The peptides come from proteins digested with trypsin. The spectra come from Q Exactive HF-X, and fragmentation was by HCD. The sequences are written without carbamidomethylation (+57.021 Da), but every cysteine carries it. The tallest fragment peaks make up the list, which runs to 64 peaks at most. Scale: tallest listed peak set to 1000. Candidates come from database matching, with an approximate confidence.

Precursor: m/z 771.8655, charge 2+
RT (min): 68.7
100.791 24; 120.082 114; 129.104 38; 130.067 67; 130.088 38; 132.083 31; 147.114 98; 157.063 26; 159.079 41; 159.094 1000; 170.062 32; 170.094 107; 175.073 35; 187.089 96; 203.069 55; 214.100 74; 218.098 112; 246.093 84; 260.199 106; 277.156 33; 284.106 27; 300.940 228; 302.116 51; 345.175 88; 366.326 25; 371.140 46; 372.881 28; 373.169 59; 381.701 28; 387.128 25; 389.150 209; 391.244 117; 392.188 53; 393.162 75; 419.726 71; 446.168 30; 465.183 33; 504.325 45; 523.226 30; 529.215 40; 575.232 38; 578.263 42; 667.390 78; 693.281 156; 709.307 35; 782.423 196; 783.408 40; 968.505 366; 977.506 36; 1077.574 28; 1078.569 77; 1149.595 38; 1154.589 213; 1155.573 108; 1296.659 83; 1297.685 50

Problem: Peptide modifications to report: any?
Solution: No reportable modification.

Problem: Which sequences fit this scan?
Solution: SDWWWDYLMLK
Match confidence: highly likely, 90%

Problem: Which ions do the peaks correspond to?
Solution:
147.114 y1+
260.199 y2+
391.244 y3+
504.325 y4+
667.390 y5+
782.423 y6+
968.505 y7+
1154.589 y8+
203.069 b2+
389.150 b3+
575.232 b4+
129.104 y1-H2O+
130.088 y1-NH3+
371.140 b3-H2O+
175.073 a2+
277.156 internal YL
302.116 internal DW
345.175 internal WW-CO
373.169 internal WW
392.188 internal DYL
465.183 internal WDY
523.226 internal DYLM
159.094 imm(W)

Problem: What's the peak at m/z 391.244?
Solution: m/z 391.244 = y3+; the last 3 residues (MLK), charge 1+.